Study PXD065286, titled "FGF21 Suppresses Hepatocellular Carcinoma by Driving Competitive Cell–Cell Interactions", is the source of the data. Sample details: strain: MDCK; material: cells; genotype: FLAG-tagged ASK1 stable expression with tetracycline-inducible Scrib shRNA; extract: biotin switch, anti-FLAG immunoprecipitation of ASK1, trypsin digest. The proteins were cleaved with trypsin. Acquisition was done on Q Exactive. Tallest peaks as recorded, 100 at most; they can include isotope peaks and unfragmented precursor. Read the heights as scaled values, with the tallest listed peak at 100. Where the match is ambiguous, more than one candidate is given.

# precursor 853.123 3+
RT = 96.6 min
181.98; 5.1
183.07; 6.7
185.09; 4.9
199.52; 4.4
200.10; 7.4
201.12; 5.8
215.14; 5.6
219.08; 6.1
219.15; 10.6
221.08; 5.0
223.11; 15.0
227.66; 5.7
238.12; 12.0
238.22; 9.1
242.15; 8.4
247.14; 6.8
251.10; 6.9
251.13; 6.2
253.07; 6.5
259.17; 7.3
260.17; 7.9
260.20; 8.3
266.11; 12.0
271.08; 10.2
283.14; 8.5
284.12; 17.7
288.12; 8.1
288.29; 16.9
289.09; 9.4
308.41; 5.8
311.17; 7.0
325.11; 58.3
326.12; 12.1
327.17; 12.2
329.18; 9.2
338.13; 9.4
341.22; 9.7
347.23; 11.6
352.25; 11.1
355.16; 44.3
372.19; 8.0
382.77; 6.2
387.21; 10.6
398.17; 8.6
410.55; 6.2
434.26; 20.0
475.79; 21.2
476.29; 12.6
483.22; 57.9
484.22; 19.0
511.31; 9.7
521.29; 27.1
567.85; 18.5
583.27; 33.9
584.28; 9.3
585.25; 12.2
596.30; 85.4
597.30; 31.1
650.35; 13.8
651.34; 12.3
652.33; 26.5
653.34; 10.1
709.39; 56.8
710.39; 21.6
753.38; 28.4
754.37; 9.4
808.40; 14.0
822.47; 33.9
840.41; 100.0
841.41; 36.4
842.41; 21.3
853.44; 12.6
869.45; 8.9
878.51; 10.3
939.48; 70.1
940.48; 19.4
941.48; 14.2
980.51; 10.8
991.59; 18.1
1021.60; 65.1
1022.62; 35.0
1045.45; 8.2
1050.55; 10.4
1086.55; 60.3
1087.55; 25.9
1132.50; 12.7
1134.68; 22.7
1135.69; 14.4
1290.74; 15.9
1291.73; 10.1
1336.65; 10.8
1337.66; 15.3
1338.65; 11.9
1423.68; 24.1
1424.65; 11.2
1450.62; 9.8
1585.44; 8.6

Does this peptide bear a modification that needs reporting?
Yes, the peptide has cyclisation to pyroglutamate on the N-terminus.

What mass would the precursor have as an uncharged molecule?
The calculation (m/z − 1.00728) × 3 returns 2556.347 Da.

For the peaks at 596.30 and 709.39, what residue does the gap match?
Observed difference: 113.09. Matching residue: leucine or isoleucine (L/I). Residue mass: 113.08.

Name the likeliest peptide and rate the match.
[Gln->pyro-Glu]-QTAAQLILKAISSYFVSTMSSSIK, probability 0.99

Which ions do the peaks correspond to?
y2 260.20
y3 347.23
y4 434.26
y5 521.29
y6 652.33
y7 753.38
y8 840.41
y9 939.48
y10 1086.55
y12 1336.65
y13 1423.68
b3 284.12
b4 355.16
b5 483.22
b6 596.30
b7 709.39
b8 822.47
b9^2 475.79
b10 1021.60
b10^2 511.31
b11 1134.68
b11^2 567.85
b3-H2O 266.11
b4-NH3 338.13
b13-H2O 1290.74
a2 185.09
a4 327.17
internal AQ 200.10
internal IS 201.12
internal MS 219.08
internal FV-CO 219.15
internal SY-CO 223.11
internal QL 242.15
internal FV 247.14
internal SY 251.10
internal SYF 398.17
b9^2 isotope 476.29
b5 isotope 484.22
b6 isotope 597.30
y6 isotope 653.34
b7 isotope 710.39
y8 isotope 841.41
y8 2nd isotope 842.41
y9 isotope 940.48
y9 2nd isotope 941.48
y10 isotope 1087.55
b11 isotope 1135.69
y12 isotope 1337.66
y12 2nd isotope 1338.65

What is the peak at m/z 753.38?
At m/z 753.38 the ion is y7, which denotes the last 7 residues (TMSSSIK), charge 1+.

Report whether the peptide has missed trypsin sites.
1 left uncut: after K9.

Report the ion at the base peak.
The peak at m/z 840.41 is assigned to y8, which represents the last 8 residues (STMSSSIK), charge 1+.